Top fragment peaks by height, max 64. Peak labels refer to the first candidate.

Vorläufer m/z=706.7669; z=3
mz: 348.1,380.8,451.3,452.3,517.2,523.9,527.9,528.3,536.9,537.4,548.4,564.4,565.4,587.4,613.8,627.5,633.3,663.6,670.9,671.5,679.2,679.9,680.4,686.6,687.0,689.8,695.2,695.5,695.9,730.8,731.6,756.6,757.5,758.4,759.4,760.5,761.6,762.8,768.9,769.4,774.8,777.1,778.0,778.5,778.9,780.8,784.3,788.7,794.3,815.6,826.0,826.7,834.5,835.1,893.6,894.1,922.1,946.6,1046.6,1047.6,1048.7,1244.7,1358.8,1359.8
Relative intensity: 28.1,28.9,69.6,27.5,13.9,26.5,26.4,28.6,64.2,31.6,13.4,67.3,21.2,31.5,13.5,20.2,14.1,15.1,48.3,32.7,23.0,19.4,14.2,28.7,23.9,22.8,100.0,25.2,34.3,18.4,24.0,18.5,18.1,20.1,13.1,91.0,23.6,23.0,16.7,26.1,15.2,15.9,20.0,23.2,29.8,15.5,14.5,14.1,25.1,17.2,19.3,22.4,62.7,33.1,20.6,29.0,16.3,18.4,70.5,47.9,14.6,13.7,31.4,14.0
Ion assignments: 451.3: y1, 564.4: y2, 663.6: y3, 760.5: y4, 380.8: y4^2+, 536.9: y7^2+, 587.4: y8^2+, 517.2: b2, 1046.6: b6, 523.9: b6^2+, 1244.7: b8, 1358.8: b9, 679.9: b9^2+, 778.0: b11^2+, 834.5: b12^2+, 527.9: y7-H2O^2+, 670.9: b9-H2O^2+, 452.3: y1 M+1, 565.4: y2 M+1, 761.6: y4 M+1, 1047.6: b6 M+1, 1359.8: b9 M+1
Interpretation: [+304.2071]-LVWIETPTNPVLK[+304.2071] (99%)
Calculated mass: 2117.2746 Da; Precursor mass error: +2.0 ppm; Matched intensity: 46%; Backbone bonds with an ion: 8 of 12; Order not fixed by the main ion series: L1-V2, W3-E5, P7-T8

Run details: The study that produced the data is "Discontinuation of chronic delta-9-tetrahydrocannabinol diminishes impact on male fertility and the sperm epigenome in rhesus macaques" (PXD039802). Biological source: Macaca mulatta. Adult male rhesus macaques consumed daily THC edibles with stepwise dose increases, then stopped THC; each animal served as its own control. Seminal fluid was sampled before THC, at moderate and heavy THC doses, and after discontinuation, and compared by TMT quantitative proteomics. The sample: run type: fraction series; material: seminal fluid; mixed conditions: pre-THC, moderate THC, heavy THC and post-discontinuation samples plus pooled reference. Proteolysis: trypsin. Tandem mass spectra were obtained on Orbitrap Fusion. Fragment masses are of low resolution, good to about 0.5 m/z.